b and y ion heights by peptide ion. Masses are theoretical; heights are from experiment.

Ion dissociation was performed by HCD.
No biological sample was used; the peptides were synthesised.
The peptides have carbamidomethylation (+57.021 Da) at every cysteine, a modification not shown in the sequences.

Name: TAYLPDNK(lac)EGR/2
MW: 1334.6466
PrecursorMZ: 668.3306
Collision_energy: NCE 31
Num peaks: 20
173.092 22 b2
175.119 7 y1
232.140 6 y2
336.155 48 b3
361.183 2 y3
444.215 28 y7^2
449.239 4 b4
500.757 4 y8^2
561.299 2 y4
581.275 1 b10^2
582.288 1 y9^2
617.807 1 y10^2
661.319 1 b6
675.342 13 y5
790.369 4 y6
887.422 100 y7
1000.506 13 y8
1104.521 1 b9
1163.569 6 y9
1234.606 1 y10

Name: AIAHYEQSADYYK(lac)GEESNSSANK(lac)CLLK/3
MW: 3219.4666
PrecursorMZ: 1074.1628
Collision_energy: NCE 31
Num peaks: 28
147.113 34 y1
260.197 20 y2
373.281 13 y3
393.224 3 b4
486.233 2 b9^2
543.746 8 b10^2
556.288 22 b5
603.811 1 y10^2
685.330 5 b6
711.848 7 y12^2
806.868 6 b13^2
813.389 21 b7
835.378 4 b14^2
899.900 2 b15^2
900.421 5 b8
904.938 2 y15^2
964.421 2 b16^2
971.458 10 b9
1086.485 33 b10
1249.548 11 b11
1333.100 5 y22^2
1344.589 100 b23^2
1412.612 80 b12
1537.688 8 b26^2
1608.753 10 y14
1612.728 13 b13
1669.749 3 b14
1798.792 1 b15

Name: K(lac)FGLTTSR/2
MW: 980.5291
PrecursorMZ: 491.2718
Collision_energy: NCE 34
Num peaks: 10
175.119 9 y1
262.151 3 y2
348.192 6 b2
363.199 4 y3
405.213 13 b3
464.246 15 y4
518.297 1 b4
577.330 8 y5
634.352 100 y6
781.420 45 y7

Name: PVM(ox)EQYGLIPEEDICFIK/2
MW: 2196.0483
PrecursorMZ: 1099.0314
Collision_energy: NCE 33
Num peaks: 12
147.113 25 y1
197.128 54 b2
260.197 20 y2
344.164 100 b3
407.265 18 y3
473.206 45 b4
601.265 76 b5
764.328 26 b6
821.350 24 b7
934.434 53 b8
1047.518 36 b9
1433.734 13 y12

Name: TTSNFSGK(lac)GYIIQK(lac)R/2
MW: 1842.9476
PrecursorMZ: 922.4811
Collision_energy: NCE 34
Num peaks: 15
175.119 42 y1
203.103 16 b2
375.235 20 y2
404.178 5 b4
503.294 39 y3
551.246 12 b5
616.378 45 y4
695.299 6 b7
729.462 26 y5
892.525 17 y6
949.547 100 y7
1149.663 26 y8
1206.684 60 y9
1293.716 93 y10
1440.785 23 y11

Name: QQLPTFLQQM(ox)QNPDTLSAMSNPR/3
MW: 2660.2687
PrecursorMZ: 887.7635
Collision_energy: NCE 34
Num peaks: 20
175.119 21 y1
257.124 25 b2
272.172 22 y2
370.208 19 b3
386.215 5 y3
473.247 15 y4
594.788 4 y11^2
604.287 19 y5
675.324 23 y6
715.377 13 b6
762.356 54 y7
828.461 9 b7
875.440 19 y8
956.520 3 b8
976.488 27 y9
1091.515 13 y10
1146.541 4 y20^2
1188.568 100 y11
1302.611 18 y12
1430.669 7 y13

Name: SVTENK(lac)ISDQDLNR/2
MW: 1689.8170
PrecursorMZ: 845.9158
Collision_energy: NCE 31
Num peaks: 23
175.119 22 y1
187.108 28 b2
288.155 12 b3
289.162 11 y2
402.246 13 y3
417.198 3 b4
517.273 12 y4
531.241 6 b5
637.820 1 y10^2
645.331 23 y5
731.357 21 b6
760.358 15 y6
844.441 2 b7
847.390 100 y7
931.473 1 b8
960.474 59 y8
1046.500 1 b9
1160.591 15 y9
1174.559 1 b10
1274.634 23 y10
1289.586 1 b11
1403.676 5 y11
1504.724 6 y12

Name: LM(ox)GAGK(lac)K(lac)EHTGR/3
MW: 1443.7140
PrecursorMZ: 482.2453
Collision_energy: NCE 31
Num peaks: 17
175.119 100 y1
232.140 20 y2
261.127 6 b2
333.188 8 y3
389.185 5 b4
446.207 40 b5
470.247 14 y4
500.265 4 y7^2
528.775 27 y8^2
556.774 2 b9^2
564.294 24 y9^2
592.805 51 y10^2
599.290 13 y5
646.323 1 b6
666.322 40 y11^2
799.406 18 y6
999.522 1 y7

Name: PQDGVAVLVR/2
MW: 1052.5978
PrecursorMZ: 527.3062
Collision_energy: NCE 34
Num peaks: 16
175.119 21 y1
226.119 29 b2
274.187 5 y2
341.146 12 b3
387.271 10 y3
398.167 6 b4
478.780 1 y9^2
486.340 9 y4
497.235 2 b5
557.377 37 y5
568.273 2 b6
656.445 7 y6
667.341 1 b7
713.467 47 y7
828.494 100 y8
956.552 43 y9

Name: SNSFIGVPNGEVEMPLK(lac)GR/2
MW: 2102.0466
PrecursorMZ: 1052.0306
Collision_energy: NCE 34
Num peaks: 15
175.119 20 y1
202.082 8 b2
232.140 4 y2
289.114 7 b3
436.183 4 b4
642.393 18 y5
773.434 13 y6
902.476 7 y7
1001.545 8 y8
1187.609 8 y10
1301.652 3 y11
1398.705 100 y12
1497.773 3 y13
1554.794 18 y14
1928.942 2 b18

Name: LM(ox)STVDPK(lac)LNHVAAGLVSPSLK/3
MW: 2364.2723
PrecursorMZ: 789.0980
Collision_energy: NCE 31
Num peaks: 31
147.113 90 y1
260.197 21 y2
261.127 99 b2
347.229 8 y3
348.159 32 b3
444.282 100 y4
449.206 8 b4
531.314 48 y5
537.281 6 b9^2
548.275 3 b5
630.382 8 y6
662.832 6 b11^2
663.302 8 b6
703.412 5 y14^2
712.366 3 b12^2
747.885 6 b13^2
800.488 12 y8
803.470 8 y15^2
851.996 73 y16^2
871.525 10 y9
909.510 17 y17^2
942.562 38 y10
959.044 14 y18^2
960.471 11 b8
1041.630 20 y11
1053.084 3 y20^2
1110.091 4 b21^2
1178.689 8 y12
1292.732 16 y13
1405.816 3 y14
1818.012 2 y17

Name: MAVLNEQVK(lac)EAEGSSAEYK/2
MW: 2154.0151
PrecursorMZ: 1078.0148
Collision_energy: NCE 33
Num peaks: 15
147.113 18 y1
203.085 75 b2
302.153 100 b3
310.176 36 y2
597.288 27 y5
658.323 13 b6
684.320 14 y6
741.341 53 y7
870.384 44 y8
941.421 47 y9
1070.464 50 y10
1270.580 71 y11
1369.648 52 y12
1497.707 17 y13
1740.792 15 y15

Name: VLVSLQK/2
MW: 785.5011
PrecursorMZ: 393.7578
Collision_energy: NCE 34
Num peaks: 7
147.113 100 y1
213.160 35 b2
275.171 30 y2
388.255 19 y3
475.287 33 y4
574.356 50 y5
687.440 19 y6

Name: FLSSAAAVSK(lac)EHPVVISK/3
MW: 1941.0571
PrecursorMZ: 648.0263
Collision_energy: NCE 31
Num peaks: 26
147.113 68 y1
234.145 100 y2
261.160 94 b2
321.713 5 y6^2
347.229 45 y3
348.192 15 b3
390.242 1 y7^2
446.297 21 y4
506.261 1 b5
545.366 3 y5
554.822 7 y9^2
598.338 30 y10^2
642.419 36 y6
650.830 3 b12^2
683.390 37 y12^2
718.909 22 y13^2
754.428 15 y14^2
779.477 17 y7
797.944 14 y15^2
841.460 54 y16^2
908.520 19 y8
1108.636 15 y9
1195.668 58 y10
1294.737 22 y11
1365.774 8 y12
1436.811 1 y13